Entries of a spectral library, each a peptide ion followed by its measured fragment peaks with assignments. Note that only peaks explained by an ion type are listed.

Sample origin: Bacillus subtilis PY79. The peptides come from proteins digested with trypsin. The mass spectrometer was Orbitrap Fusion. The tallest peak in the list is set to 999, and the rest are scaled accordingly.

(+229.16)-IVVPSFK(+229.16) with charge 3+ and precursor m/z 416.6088
120.081 <177> [imm(F)]
157.097 <66> [int PS-CO]
185.092 <30> [int PS]
230.171 <711> [tag ion]
315.260 <242> [a1]
343.255 <702> [b1]
359.250 <15> [y1-NH3]
376.277 <394> [y1]
414.329 <132> [a2]
442.324 <999> [b2]
513.398 <80> [a3]
523.346 <299> [y2]
541.393 <393> [b3]
592.368 <37> [y3-H2O]
610.379 <387> [y3]
689.420 <27> [y4-H2O]
707.433 <110> [y4]
725.478 <17> [b5]
Reliability: 0.99

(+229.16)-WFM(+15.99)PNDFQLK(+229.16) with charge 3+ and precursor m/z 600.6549
120.081 <376> [imm(F)]
159.092 <68> [imm(W)]
230.171 <833> [tag ion]
327.131 <281> [int PND]
376.277 <999> [y1]
388.256 <92> [a1]
416.251 <274> [b1]
489.362 <722> [y2]
535.325 <318> [a2]
563.320 <787> [b2]
617.421 <277> [y3]
646.357 <332> [b3-CH4SO]
710.356 <551> [b3]
764.490 <108> [y4]
972.481 <244> [b6-CH4SO]
1036.478 <98> [b6]
Reliability: 0.99